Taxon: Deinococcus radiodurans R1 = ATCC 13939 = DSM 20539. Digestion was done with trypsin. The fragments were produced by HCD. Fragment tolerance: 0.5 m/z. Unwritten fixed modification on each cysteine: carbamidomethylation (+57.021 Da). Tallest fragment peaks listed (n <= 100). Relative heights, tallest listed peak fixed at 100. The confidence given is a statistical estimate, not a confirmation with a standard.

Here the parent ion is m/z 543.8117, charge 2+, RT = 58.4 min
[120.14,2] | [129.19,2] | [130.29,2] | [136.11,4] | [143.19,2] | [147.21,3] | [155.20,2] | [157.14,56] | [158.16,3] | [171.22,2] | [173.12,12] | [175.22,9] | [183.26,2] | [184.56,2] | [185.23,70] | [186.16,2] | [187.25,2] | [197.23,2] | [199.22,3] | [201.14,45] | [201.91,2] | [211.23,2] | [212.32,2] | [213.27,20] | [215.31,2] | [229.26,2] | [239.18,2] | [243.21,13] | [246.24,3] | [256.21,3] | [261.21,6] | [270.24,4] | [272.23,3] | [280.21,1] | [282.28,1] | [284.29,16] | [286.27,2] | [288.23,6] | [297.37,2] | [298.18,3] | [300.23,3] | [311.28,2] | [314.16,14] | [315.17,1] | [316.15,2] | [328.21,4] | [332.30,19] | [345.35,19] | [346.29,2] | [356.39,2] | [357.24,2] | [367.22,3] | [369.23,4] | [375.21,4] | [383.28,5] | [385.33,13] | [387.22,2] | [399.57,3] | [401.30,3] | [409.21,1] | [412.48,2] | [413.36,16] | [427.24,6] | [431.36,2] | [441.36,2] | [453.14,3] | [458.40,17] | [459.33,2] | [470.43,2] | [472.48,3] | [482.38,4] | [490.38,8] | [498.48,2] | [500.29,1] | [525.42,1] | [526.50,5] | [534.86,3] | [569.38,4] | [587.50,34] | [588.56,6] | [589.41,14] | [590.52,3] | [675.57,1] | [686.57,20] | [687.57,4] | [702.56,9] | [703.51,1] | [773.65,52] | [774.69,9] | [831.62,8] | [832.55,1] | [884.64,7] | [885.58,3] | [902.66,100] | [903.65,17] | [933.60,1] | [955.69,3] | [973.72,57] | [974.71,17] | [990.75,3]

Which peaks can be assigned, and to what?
[(175.22, "y1+ +R"), (288.23, "y2+ +I"), (345.35, "y3+ +G"), (458.40, "y4+ +L"), (587.50, "y5+ +E"), (686.57, "y6+ +V"), (773.65, "y7+ +S"), (902.66, "y8+ +E"), (973.72, "y9+ +A"), (185.23, "b2+ +IA"), (314.16, "b3+ +E"), (401.30, "b4+ +S"), (270.24, "y2-H2O+"), (441.36, "y4-NH3+"), (569.38, "y5-H2O+"), (955.69, "y9-H2O+"), (383.28, "b4-H2O+"), (482.38, "b5-H2O+"), (157.14, "a2+ or y1-H2O+"), (459.33, "y4+ iso1"), (588.56, "y5+ iso1"), (687.57, "y6+ iso1"), (774.69, "y7+ iso1"), (903.65, "y8+ iso1"), (974.71, "y9+ iso1")]

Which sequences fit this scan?
IAESVELGIR [0.99]

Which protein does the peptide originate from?
UvrABC system protein A (uvrA, Q46577), residues 220 to 229.